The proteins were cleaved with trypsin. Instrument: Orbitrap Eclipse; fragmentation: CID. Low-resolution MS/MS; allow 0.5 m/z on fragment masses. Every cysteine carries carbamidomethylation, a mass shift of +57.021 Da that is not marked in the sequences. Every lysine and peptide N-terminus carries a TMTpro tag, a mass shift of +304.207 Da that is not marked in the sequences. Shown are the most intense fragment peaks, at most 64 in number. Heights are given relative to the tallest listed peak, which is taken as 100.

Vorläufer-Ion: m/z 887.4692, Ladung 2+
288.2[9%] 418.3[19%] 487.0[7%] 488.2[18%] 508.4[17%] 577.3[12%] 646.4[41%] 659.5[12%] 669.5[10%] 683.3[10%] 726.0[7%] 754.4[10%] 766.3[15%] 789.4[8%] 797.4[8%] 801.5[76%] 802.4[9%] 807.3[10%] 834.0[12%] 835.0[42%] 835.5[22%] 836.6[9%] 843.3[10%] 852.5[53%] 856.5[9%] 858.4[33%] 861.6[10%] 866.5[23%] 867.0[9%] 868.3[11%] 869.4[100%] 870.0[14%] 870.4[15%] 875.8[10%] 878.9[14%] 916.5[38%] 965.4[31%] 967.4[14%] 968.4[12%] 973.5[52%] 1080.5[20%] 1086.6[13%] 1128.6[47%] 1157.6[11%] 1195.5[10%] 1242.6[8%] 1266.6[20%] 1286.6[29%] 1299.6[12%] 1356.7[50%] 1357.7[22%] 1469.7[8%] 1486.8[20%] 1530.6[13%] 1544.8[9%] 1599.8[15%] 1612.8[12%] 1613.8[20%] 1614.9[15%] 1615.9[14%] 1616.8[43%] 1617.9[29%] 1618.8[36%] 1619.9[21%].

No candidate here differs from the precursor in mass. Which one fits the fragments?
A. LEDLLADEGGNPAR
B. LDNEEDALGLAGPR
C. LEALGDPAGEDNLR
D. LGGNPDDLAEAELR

Candidate D. Count of matched b and y ions: 3 for A, 6 for B, 7 for C and 17 for D.

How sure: 99%
What each peak is:
288.2 y(2)
418.3 b(1)
488.2 y(4)
646.4 b(4)
801.5 y(7)
802.4 y(7) M+1
858.4 b(6)
916.5 y(8)
973.5 b(7)
1086.6 b(8)
1128.6 y(10)
1157.6 b(9)
1242.6 y(11)
1286.6 b(10)
1299.6 y(12)
1356.7 y(13)
1469.7 b(12)-NH3
1486.8 b(12)
1599.8 b(13)